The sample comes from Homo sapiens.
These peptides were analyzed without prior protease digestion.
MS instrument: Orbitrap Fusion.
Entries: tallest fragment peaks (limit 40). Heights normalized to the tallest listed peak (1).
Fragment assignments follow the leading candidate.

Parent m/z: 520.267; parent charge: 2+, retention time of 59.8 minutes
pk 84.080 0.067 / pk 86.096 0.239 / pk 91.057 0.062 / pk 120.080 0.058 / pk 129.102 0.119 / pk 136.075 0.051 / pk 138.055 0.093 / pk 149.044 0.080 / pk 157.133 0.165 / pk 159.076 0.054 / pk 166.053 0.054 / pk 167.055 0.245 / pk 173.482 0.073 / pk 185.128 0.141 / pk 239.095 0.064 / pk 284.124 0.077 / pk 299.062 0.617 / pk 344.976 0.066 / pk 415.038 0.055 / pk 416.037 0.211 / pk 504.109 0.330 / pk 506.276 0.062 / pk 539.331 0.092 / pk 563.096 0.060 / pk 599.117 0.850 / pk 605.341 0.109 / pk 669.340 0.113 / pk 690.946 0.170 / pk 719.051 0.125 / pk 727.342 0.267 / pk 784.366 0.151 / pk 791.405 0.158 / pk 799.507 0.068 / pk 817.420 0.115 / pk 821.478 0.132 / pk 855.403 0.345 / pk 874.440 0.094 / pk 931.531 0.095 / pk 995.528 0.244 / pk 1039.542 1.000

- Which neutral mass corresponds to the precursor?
  It is 1038.519 Da, since (m/z − 1.00728) × 2 gives that value.

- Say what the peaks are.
  y_4 (506.276), y_5 +Y (669.340), y_6 +D (784.366), y_7 +A (855.403), b_2 +AL (185.128), y_5-64 (605.341), y_7-64 (791.405), a_2 (157.133), imm(L/I) (86.096), imm(Y) (136.075)

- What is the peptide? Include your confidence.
  ALADYAM[Oxidation]RL
Assignment confidence: near certain

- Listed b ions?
  b2.